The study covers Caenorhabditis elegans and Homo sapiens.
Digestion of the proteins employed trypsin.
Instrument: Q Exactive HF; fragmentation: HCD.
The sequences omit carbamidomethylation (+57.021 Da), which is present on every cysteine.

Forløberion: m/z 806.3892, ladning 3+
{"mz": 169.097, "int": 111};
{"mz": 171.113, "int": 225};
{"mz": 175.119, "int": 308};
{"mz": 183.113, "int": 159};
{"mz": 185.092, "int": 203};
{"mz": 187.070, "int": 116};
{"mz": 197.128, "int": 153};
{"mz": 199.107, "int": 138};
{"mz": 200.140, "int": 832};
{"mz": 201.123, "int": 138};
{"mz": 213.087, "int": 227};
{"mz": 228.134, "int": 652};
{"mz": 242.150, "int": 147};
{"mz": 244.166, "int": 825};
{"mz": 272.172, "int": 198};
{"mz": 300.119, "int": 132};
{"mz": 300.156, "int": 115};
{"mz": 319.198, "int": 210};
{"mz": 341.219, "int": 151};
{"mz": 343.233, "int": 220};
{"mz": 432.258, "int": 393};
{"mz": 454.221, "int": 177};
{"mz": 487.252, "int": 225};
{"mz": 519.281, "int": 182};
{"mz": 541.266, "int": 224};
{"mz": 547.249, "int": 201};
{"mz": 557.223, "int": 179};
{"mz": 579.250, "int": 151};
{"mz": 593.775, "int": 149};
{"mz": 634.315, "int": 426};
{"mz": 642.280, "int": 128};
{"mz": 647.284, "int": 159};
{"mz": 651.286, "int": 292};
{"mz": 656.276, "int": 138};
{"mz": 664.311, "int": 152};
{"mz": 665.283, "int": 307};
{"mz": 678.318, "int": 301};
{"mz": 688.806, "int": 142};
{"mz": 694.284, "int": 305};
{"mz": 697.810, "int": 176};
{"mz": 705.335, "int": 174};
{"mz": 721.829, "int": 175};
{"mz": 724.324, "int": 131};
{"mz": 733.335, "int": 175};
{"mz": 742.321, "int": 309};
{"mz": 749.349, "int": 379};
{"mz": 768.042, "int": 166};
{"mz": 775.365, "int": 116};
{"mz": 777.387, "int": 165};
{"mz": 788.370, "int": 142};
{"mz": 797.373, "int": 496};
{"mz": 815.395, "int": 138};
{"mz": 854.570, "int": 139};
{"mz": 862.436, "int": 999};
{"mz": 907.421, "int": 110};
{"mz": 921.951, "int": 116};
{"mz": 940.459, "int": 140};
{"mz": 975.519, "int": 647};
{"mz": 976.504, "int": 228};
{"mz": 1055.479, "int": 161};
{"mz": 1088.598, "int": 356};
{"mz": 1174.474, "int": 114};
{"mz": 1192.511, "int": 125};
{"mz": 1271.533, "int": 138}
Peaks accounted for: y(1) = 175.119, y(4) = 432.258, y(6) = 634.315, y(7) = 749.349, y(8) = 862.436, y(9) = 975.519, y(10) = 1088.598, y(21)^3 = 768.042, b(2) = 213.087, b(3) = 300.119, b(6) = 557.223, b(7) = 694.284, b(11) = 1192.511, b(12)^2 = 665.283, b(13)^2 = 721.829, b(12)-18^2 = 656.276, a(2) = 185.092, internal PSDAAH = 579.250
Sequence: DPSDAAHPWNTHLIIDSDGVTR (confidence 99%)
Formula: C104H157N31O36; Calculated monoisotopic mass: 2416.1408 Da; Bond coverage: 13 of 21; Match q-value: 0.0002; Organism: Caenorhabditis elegans; Measured neutral mass: 2416.146 Da